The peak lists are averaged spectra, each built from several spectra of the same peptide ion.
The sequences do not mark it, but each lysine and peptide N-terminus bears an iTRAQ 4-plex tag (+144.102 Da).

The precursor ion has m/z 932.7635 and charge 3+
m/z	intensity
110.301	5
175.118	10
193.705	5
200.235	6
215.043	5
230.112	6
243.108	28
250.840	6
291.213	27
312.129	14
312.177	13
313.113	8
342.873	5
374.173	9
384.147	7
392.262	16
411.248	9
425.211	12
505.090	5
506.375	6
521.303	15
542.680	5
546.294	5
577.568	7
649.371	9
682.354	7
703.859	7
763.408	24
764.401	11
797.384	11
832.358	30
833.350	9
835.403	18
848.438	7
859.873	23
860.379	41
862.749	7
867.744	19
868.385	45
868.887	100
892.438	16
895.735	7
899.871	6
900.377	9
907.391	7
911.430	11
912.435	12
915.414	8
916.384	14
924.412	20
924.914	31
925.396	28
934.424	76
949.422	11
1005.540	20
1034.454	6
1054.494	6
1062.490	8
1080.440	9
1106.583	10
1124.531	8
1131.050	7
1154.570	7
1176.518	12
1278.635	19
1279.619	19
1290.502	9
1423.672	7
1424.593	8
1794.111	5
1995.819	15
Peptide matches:
#1 NDTQNDTQNDTQNGTLENQETK, probability 99%
Modified residues: only the fixed ones; Calculated monoisotopic mass: 2795.2685 Da; Bonds covered: 12 of 21; Order not fixed by the main ion series: N1-D2, T3-D6, T7-Q8, N9-D10, T11-G14
Peaks accounted for: {"868.385": "y14++", "860.379": "y14-NH3++ iso1", "832.358": "b6+", "291.213": "y1+", "763.408": "y5+", "859.873": "y14-NH3++", "1005.540": "y7+", "392.262": "y2+", "892.438": "y6+", "521.303": "y3+", "916.384": "b7-NH3+", "764.401": "y5+ iso1", "1106.583": "y8+", "374.173": "b2+", "833.350": "b6+ iso1", "649.371": "y4+", "1290.502": "b10+", "915.414": "b7-H2O+"}

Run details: Taxonomy: Plasmodium falciparum. Fragment ions were generated by HCD.